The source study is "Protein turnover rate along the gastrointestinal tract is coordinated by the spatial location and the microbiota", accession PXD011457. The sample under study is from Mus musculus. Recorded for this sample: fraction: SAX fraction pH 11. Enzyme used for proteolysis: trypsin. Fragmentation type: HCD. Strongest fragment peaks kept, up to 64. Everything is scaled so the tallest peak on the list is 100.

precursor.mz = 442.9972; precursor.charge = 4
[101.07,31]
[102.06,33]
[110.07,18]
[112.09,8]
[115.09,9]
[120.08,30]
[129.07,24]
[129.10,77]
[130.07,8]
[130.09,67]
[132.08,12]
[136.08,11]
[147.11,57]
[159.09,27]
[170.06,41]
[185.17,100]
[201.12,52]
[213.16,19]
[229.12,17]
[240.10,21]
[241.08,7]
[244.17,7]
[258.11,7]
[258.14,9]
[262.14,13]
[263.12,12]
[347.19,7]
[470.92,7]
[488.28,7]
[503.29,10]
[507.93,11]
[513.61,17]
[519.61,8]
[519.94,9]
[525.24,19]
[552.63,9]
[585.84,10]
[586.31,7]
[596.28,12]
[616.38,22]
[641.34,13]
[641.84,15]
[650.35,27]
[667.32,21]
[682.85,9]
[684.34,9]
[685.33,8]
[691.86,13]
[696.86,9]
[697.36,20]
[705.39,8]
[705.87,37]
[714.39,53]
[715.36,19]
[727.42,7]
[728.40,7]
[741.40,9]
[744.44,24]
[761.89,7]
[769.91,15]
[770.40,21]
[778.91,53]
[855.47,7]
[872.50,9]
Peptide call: IVEQERAAQQLRAEK 99%
Modified residues: none; Calculated monoisotopic mass: 1767.9591 Da; Mass error: +0.3 ppm; Matched intensity: 59%; Bonds covered: 10 of 14; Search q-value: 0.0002; Source protein: Nuclear mitotic apparatus protein 1 (Numa1, E9Q7G0); Taxon: Mus musculus; Observed mass: 1767.960 Da; Residues the ladder does not order: Q4-E5, R6-A8, A13-E14
Interpreted peaks:
  185.17 a2
  129.10 y1-H2O
  130.09 y1-NH3
  147.11 y1
  778.91 y13^2
  714.39 y12^2
  201.12 int VE-CO
  102.06 imm E
  101.07 imm Q
  744.44 y6
  616.38 y5
  770.40 y13-NH3^2
  240.10 int EQ-H2O
  213.16 b2
  229.12 int VE
  769.91 y13-H2O^2
  585.84 y10^2
  503.29 y4
  872.50 y7
  519.94 y13^3 M+1
  258.14 y2-H2O
  552.63 y14^3
  519.61 y13^3
  705.39 y12-H2O^2
  112.09 imm R-NH3
  855.47 y7-NH3
  258.11 int EQ
  347.19 y3